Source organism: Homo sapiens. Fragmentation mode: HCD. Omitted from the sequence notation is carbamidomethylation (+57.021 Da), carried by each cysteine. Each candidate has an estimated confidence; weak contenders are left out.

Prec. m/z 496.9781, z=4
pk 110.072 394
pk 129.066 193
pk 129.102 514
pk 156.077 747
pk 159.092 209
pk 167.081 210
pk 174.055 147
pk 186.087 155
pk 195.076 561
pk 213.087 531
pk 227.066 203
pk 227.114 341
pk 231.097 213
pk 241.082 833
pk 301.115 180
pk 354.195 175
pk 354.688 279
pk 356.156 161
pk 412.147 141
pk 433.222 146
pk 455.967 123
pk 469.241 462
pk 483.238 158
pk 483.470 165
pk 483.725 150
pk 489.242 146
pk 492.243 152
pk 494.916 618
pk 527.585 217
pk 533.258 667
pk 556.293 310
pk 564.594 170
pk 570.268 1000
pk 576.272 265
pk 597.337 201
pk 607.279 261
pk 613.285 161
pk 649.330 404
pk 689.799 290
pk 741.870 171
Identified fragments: [(110.072, "imm(H)"), (156.077, "y1"), (159.092, "imm(W)"), (186.087, "int GQ"), (227.114, "y2"), (231.097, "a2"), (241.082, "b2-H2O"), (301.115, "int DGQ"), (354.195, "y6-H2O 2+"), (354.688, "y6-NH3 2+"), (356.156, "y3"), (433.222, "y10 3+"), (469.241, "y4"), (483.238, "y8-H2O 2+"), (483.725, "y8-NH3 2+"), (492.243, "y8 2+"), (494.916, "y12 3+"), (533.258, "y13 3+"), (556.293, "y9 2+"), (576.272, "y14 3+"), (597.337, "y5"), (649.330, "y10 2+"), (741.870, "y12 2+")]
Possible sequences:
  EEEDGQWKEEQKLEAH [0.99]
Calculated mass: 1983.8810 Da; Precursor error: +1.1 ppm; Species: Homo sapiens; Neutral mass: 1983.883 Da